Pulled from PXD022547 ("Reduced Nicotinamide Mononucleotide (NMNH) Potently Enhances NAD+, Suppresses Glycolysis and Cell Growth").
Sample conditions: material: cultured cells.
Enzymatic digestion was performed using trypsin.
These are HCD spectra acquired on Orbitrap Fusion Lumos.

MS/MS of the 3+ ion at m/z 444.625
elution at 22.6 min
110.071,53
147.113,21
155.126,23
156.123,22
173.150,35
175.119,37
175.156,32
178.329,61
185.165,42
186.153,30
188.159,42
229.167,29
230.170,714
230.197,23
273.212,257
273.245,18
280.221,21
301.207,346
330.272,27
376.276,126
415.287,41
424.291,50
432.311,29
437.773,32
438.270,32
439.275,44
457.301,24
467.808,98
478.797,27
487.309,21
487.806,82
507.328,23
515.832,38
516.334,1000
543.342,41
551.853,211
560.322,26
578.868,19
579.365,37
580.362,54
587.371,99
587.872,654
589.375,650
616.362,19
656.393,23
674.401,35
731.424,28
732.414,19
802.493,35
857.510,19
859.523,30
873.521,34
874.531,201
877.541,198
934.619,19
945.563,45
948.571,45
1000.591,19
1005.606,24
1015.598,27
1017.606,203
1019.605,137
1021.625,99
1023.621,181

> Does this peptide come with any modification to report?
Yes, modified as follows: a TMT 6/10/11-plex tag on the N-terminus, a TMT 6/10/11-plex tag on K6 and a TMT 6/10/11-plex tag on K7.

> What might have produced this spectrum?
(tmt)-APSGGK(tmt)K(tmt) 95%

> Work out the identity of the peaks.
mz,ion
230.170,tag ion
273.212,a1
301.207,b1
376.276,y1
424.291,y4(2+)
457.301,a3
467.808,y5(2+)
478.797,b6(2+)
507.328,y6-H2O(2+)
516.334,y6(2+)
656.393,internal PSGGK(tmt)

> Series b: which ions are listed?
b1 and b6.

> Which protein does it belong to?
Histone H2AX (H2AX, P16104), residues 129 to 135.